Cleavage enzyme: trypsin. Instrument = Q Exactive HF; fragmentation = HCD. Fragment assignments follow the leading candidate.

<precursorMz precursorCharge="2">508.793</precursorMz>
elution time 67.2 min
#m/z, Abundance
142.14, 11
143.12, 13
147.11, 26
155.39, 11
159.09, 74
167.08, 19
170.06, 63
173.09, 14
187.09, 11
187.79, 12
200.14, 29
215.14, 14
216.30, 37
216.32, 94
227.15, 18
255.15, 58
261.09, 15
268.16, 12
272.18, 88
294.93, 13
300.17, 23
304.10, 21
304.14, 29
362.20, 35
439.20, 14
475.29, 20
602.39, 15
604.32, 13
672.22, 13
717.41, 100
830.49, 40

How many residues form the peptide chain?
Number of residues: 8.

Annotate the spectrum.
ion	m/z
y1 +K	147.11
y3 +SQ	362.20
y4 +L	475.29
y5 +E	604.32
y6 +L	717.41
y7 +L	830.49
b2 +WL	300.17
a2	272.18
immonium W	159.09

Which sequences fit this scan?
{"WLLELSQK": "99%"}

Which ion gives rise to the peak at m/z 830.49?
m/z 830.49 corresponds to y7, i.e. the last 7 residues (LLELSQK), charge 1+.

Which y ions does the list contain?
y1, y3, y4, y5, y6 and y7.

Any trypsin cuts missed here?
Zero.

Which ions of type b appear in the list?
b2.